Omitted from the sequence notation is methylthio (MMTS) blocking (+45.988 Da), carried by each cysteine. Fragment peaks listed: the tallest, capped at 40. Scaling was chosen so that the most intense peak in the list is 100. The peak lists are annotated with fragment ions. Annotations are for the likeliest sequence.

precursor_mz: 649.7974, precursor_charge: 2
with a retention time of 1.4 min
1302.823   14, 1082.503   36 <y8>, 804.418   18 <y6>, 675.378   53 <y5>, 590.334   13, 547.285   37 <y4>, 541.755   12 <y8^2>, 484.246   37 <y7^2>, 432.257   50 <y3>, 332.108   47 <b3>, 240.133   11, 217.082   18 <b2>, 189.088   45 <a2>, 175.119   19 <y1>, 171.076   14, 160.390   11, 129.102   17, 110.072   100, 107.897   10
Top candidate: SEDYEKDKER 0.99
PTMs: none
Chemical formula: C53H83N15O23
Bond coverage: 7 of 9
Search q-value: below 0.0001
Source protein: PHD finger protein 3 (PHF3, Q92576)
Neutral mass: 1297.580 Da

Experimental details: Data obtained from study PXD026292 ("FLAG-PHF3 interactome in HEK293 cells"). Derived from Homo sapiens. For digestion, trypsin was used. Instrument: Q Exactive, HCD.